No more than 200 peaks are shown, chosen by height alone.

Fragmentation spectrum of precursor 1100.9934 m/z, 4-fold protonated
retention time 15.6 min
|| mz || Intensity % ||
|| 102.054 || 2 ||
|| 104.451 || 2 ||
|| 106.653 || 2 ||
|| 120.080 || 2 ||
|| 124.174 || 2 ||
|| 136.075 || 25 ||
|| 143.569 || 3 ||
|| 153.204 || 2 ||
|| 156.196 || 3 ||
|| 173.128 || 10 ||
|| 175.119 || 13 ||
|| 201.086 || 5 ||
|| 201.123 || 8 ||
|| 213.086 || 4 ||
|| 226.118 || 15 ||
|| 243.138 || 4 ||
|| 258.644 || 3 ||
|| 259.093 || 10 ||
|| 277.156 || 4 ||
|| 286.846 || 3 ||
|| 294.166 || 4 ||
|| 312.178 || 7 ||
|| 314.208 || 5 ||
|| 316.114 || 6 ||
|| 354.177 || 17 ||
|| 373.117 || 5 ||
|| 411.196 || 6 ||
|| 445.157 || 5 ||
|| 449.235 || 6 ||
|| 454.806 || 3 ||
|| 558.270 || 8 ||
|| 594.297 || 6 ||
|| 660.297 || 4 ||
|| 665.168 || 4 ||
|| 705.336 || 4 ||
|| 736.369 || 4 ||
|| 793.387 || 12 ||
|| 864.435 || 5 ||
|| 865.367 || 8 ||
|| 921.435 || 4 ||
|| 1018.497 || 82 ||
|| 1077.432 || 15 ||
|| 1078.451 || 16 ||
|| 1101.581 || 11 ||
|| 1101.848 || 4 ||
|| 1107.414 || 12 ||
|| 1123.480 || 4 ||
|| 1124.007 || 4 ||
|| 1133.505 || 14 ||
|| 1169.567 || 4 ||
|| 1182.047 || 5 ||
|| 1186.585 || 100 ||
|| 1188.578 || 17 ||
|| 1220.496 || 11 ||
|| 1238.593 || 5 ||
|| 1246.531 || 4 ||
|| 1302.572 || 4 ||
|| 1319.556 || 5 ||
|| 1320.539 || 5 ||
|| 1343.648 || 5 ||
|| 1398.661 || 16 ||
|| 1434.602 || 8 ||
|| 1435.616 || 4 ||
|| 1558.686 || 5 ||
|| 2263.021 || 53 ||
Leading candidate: SLLEDDDM(+15.99)GDLVDAEEYLVPQQGFFC(+57.02)PDPAPGAGGMVHHR - good, 90%
Elemental formula: C190H282N50O65S3
Monoisotopic mass: 4399.9460 Da
Precursor mass error: -0.3 ppm
Matched intensity: 76%
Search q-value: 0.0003
What each peak is: 1186.585 = y12; 1018.497 = y10; 2263.021 = y21; 136.075 = imm. Y; 354.177 = internal PQQ; 1398.661 = y14; 226.118 = internal PQ; 175.119 = y1; 1107.414 = b10; 793.387 = y7; 1220.496 = b11; 173.128 = a2; 259.093 = internal EE; 558.270 = b5; 1434.602 = b13; 201.123 = b2; 312.178 = y2; 449.235 = y3; 316.114 = internal DAE; 411.196 = internal PQQG; 201.086 = internal AE; 864.435 = y8; 445.157 = internal DAEE; 373.117 = internal C(+57.02)PD; 314.208 = b3; 1319.556 = b12; 1558.686 = y15; 1435.616 = b13 isotope; 1169.567 = y12-NH3; 921.435 = y9; 277.156 = internal YL; 294.166 = y2-H2O; 705.336 = internal PQQGFF; 213.086 = internal PD; 736.369 = y6; 102.054 = imm. E; 120.080 = imm. F

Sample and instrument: Recorded for this sample: material: cells. Digest: trypsin. Spectrometer: Orbitrap Fusion Lumos.